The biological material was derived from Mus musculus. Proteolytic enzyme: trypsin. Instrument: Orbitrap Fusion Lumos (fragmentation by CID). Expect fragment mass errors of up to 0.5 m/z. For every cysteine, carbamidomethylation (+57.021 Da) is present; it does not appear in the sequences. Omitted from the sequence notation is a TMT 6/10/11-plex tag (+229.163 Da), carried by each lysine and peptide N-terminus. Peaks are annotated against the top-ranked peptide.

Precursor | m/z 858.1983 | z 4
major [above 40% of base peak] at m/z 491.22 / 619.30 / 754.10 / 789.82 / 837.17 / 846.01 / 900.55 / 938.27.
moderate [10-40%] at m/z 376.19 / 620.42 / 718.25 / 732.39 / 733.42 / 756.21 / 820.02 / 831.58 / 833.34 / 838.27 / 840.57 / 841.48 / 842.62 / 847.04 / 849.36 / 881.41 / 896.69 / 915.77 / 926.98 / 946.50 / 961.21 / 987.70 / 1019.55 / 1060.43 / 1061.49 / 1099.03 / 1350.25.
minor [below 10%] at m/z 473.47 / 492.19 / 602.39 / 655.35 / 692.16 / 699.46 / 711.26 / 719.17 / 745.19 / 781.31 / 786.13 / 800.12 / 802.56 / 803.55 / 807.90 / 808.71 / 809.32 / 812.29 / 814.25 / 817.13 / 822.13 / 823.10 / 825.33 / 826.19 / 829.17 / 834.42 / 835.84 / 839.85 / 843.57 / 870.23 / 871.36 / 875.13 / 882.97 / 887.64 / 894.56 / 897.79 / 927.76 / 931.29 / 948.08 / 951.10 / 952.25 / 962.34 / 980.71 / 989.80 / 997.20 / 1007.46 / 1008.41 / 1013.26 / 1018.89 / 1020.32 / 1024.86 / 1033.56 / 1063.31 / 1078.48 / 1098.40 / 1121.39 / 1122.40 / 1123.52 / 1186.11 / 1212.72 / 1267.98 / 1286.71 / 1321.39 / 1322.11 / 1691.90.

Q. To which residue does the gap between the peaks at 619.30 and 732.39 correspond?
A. The distance between the peaks is 113.09, which fits the residue mass of leucine or isoleucine (L/I), 113.08.

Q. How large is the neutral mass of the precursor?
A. 3428.764 Da; that is (m/z − 1.00728) times 4.

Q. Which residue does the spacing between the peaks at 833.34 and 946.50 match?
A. The step is 113.16; leucine or isoleucine (L/I) has residue mass 113.08 and matches it.

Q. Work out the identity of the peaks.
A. 846.01 b13++, 619.30 y3, 754.10 b11++, 837.17 b13-H2O++, 491.22 y2, 376.19 y1, 1060.43 b7, 896.69 b14++, 820.02 y12++, 833.34 b5, 1061.49 b7 isotope, 620.42 y3 isotope, 926.98 y14++, 732.39 y4, 946.50 b6, 1321.39 b21++, 1098.40 b17++, 887.64 b14-H2O++, 492.19 y2 isotope, 1007.46 y7, 834.42 b5 isotope

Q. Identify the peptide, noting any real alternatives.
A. {"LLTM(ox)EINPDYAAITQQM(ox)LDFAGLQDK": "very strong, 99%"}

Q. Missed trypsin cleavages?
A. It has none.

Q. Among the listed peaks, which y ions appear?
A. y1, y2, y3, y4, y7, y12 and y14.

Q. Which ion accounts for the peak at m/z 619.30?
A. At m/z 619.30 the ion is y3, which denotes the last 3 residues (QDK), charge 1+.

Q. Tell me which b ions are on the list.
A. b5, b6, b7, b11, b13, b14, b17 and b21.